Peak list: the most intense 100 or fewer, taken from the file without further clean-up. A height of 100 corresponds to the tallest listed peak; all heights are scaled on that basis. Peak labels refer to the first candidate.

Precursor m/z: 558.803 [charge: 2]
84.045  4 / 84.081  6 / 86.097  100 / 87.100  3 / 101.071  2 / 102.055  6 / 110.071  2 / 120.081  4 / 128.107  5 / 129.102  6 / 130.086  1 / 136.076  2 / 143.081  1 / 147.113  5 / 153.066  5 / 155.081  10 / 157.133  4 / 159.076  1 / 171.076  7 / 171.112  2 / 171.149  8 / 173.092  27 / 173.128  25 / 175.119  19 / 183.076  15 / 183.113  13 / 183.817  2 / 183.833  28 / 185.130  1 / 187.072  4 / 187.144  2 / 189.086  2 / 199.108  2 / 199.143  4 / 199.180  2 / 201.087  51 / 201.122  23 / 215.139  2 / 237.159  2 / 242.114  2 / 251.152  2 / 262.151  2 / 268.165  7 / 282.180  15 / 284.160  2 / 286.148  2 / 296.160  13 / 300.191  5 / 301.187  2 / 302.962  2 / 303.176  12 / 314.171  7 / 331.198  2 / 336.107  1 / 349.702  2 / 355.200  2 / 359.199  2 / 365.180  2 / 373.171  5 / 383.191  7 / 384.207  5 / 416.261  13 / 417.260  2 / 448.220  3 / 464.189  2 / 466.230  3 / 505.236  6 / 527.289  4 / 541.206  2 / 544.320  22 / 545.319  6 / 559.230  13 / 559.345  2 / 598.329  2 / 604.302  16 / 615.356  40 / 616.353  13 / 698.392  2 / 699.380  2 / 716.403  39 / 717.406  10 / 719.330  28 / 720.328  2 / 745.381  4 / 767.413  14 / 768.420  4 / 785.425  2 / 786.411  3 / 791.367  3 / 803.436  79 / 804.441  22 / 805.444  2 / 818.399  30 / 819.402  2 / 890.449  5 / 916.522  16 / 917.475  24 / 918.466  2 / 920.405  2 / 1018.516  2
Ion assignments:
| m/z | ion |
|---|---|
| 175.119 | y1 +R |
| 303.176 | y2 +Q |
| 416.261 | y3 +L |
| 544.320 | y4 +Q |
| 615.356 | y5 +A |
| 716.403 | y6 +T |
| 803.436 | y7 +S |
| 916.522 | y8 +L |
| 201.087 | b2 +EA |
| 314.171 | b3 +L |
| 286.148 | y2-17 |
| 527.289 | y4-17 |
| 598.329 | y5-17 |
| 698.392 | y6-18 |
| 699.380 | y6-17 |
| 349.702 | y6-18^2 |
| 785.425 | y7-18 |
| 786.411 | y7-17 |
| 183.076 | b2-18 |
| 296.160 | b3-18 |
| 383.191 | b4-18 |
| 102.055 | a1 |
| 173.092 | a2 |
| 157.133 | int(AL-28) |
| 171.076 | int(ST-18) |
| 173.128 | int(LS-28) |
| 183.113 | int(LS-18) |
| 185.130 | int(AL) |
| 189.086 | int(ST) |
| 201.122 | int(LS) |
| 84.045 | imm E-18 |
| 86.097 | imm L/I |
| 101.071 | imm Q |
| 87.100 | imm L/I iso1 |
| 417.260 | y3 iso1 |
| 545.319 | y4 iso1 |
| 717.406 | y6 iso1 |
| 804.441 | y7 iso1 |
| 805.444 | y7 iso2 |
Candidate sequences:
1. EALSTAQLQR (near certain, 99%)
Modifications: none | Chemical formula: C46H81N15O17 | Explained intensity: 64% | From protein: Ciliary rootlet coiled-coil protein 2 (CROCC2, H7BZ55) | Position in protein: 572-581 | Measured neutral mass: 1115.591 Da | Order not fixed by the main ion series: E1-A2

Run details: The material is from Homo sapiens. Conditions of this sample: material: high-grade serous ovarian tumour tissue; clinical group: high-grade serous ovarian cancer. The sample was digested using trypsin. For these spectra the fragmentation method was HCD.